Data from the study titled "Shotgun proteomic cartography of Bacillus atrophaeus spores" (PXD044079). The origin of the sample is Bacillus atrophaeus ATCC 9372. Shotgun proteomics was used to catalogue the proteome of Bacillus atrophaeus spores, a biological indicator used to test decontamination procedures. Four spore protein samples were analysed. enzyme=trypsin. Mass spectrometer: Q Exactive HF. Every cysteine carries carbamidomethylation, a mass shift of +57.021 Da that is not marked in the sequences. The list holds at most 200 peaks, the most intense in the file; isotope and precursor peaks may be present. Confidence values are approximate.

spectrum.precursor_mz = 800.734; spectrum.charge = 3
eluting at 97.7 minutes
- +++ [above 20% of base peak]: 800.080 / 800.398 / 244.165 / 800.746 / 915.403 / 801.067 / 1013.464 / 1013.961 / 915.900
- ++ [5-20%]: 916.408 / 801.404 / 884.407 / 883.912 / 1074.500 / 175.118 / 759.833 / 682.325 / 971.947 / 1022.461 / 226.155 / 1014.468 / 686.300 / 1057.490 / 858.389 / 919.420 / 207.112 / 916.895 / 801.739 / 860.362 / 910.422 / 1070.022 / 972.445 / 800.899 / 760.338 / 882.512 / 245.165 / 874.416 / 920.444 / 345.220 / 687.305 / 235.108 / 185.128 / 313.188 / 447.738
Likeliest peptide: TREDGTAELTHCFPVDITIPK, 0.90
Mods: only the fixed ones; Monoisotopic mass: 2399.1791 Da; Cleavages seen: 8 of 20; Organism: Bacillus atrophaeus; Precursor neutral mass: 2399.180 Da; Residues whose order the peaks leave open: T1-E8, L9-T10, H11-C12, P14-D16, P20-K21
Fragment matches: 226.155 -> y2-H2O, 244.165 -> y2, 686.300 -> b12(2+), 759.833 -> b13(2+), 760.338 -> b13(2+) M+1, 860.362 -> b8, 882.512 -> y8, 915.403 -> b16(2+), 915.900 -> b16(2+) M+1, 916.408 -> b16(2+) M+2, 971.947 -> b17(2+), 972.445 -> b17(2+) M+1, 1013.464 -> b18-H2O(2+), 1013.961 -> b18-H2O(2+) M+1, 1014.468 -> b18-H2O(2+) M+2, 1022.461 -> b18(2+), 1057.490 -> b10-NH3, 1070.022 -> b19-H2O(2+), 1074.500 -> b10